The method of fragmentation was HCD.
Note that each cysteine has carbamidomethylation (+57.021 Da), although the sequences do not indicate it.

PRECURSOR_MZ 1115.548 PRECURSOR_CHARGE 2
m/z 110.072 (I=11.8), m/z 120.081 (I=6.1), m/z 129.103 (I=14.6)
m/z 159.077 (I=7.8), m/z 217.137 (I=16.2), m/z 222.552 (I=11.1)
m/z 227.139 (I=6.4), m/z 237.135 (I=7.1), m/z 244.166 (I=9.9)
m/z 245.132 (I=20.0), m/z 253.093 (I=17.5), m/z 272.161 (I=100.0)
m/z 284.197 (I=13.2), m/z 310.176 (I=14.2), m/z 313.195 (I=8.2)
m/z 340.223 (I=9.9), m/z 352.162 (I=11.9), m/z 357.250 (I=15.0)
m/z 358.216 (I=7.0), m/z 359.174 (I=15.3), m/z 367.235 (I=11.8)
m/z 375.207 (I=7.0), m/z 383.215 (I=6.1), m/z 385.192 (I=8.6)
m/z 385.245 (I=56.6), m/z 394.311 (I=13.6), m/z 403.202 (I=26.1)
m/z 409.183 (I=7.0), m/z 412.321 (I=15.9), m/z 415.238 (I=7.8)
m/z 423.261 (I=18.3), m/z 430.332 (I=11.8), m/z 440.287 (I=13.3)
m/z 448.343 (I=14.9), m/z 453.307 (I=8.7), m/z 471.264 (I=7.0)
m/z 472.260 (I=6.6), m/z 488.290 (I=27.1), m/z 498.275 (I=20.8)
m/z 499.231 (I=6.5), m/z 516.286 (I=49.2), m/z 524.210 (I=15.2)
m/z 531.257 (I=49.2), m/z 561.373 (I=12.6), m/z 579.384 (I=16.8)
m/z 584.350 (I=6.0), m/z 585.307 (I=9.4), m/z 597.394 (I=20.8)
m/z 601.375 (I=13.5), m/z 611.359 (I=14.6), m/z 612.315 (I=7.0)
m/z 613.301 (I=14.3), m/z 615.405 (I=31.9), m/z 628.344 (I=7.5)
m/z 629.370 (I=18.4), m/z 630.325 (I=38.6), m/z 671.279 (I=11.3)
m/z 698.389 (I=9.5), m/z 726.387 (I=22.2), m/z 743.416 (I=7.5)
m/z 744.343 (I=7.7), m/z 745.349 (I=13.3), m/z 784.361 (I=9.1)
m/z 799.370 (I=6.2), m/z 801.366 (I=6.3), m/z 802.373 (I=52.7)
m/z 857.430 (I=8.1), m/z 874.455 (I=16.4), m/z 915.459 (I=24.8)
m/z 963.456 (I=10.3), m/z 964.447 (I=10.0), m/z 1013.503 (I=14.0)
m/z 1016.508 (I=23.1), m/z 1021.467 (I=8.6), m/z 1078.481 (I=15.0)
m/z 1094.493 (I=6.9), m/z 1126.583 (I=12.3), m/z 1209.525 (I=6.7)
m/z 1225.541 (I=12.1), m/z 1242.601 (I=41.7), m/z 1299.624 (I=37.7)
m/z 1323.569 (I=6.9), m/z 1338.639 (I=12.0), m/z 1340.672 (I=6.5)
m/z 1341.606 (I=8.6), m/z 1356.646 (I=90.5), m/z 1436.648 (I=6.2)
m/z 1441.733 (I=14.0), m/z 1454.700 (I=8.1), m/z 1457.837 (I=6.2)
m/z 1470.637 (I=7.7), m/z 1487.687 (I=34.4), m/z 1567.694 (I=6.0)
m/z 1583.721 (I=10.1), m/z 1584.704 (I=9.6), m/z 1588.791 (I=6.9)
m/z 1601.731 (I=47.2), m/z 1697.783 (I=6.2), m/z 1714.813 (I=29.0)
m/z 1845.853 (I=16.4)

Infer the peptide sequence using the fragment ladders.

A precursor at m/z 1115.548 with charge 2+ means a neutral mass of 2229.081 Da.

Start at 19.018 (water plus a proton) and follow the y series from the C-terminus:
y ion 531.257: +512.239 = a stretch of undetermined residues
y ion 630.325: +99.068 = V
y ion 745.349: +115.024 = D
y ion 802.373: +57.024 = G
y ion 915.459: +113.086 = L/I
y ion 1016.508: +101.049 = T
y ion 1242.601: +226.093 = possibly E + P (order not shown)
y ion 1299.624: +57.023 = G
y ion 1356.646: +57.022 = G
y ion 1487.687: +131.041 = M
y ion 1601.731: +114.044 = N
y ion 1714.813: +113.082 = L/I
y ion 1845.853: +131.040 = M
From the end of the y ladder to the whole peptide (MH+): 384.24 = a stretch of undetermined residues

In the b series, reading runs from the N-terminus and begins at a proton (1.007):
b2 159.077: +158.070 = possibly A + S, or G + T (order not shown)
b3 272.161: +113.084 = L/I
b4 385.245: +113.084 = L/I
b5 516.286: +131.041 = M
b6 629.370: +113.084 = L/I
b7 743.416: +114.046 = N
b8 874.455: +131.039 = M

So far the sequence reads <158.070>LLMLNMGG<226.093>TLGDV<512.239>, with masses in place of the unread parts. Leu and Ile weigh the same, so both are written L.

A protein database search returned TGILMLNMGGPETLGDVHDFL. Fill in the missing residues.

- TG: calculated 158.069, observed 158.070
- PE: calculated 226.095, observed 226.093
- HDFL: calculated 512.238, observed 512.239
The peptide's calculated mass is 2229.081 Da.

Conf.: very strong
Peak labels: 531.257 -> y4, 630.325 -> y5, 745.349 -> y6, 802.373 -> y7, 915.459 -> y8, 1016.508 -> y9, 1242.601 -> y11, 1299.624 -> y12, 1356.646 -> y13, 1487.687 -> y14, 744.343 -> y14++, 1601.731 -> y15, 801.366 -> y15++, 1714.813 -> y16, 1845.853 -> y17, 159.077 -> b2, 272.161 -> b3, 385.245 -> b4, 516.286 -> b5, 629.370 -> b6, 743.416 -> b7, 874.455 -> b8, 612.315 -> y5-H2O, 784.361 -> y7-H2O, 1338.639 -> y13-H2O, 1584.704 -> y15-NH3, 1697.783 -> y16-NH3, 367.235 -> b4-H2O, 498.275 -> b5-H2O, 611.359 -> b6-H2O, 726.387 -> b7-NH3, 857.430 -> b8-NH3, 244.166 -> a3, 357.250 -> a4, 488.290 -> a5, 601.375 -> a6, 217.137 -> internal-LM-CO, 237.135 -> internal-VH, 245.132 -> internal-LM, 253.093 -> internal-HD, 284.197 -> internal-GIL, 352.162 -> internal-DVH, 358.216 -> internal-ILM, 359.174 -> internal-MLN, 409.183 -> internal-GDVH, 415.238 -> internal-GILM, 472.260 -> internal-LMLN, 499.231 -> internal-VHDF, 110.072 -> immonium H, 120.081 -> immonium F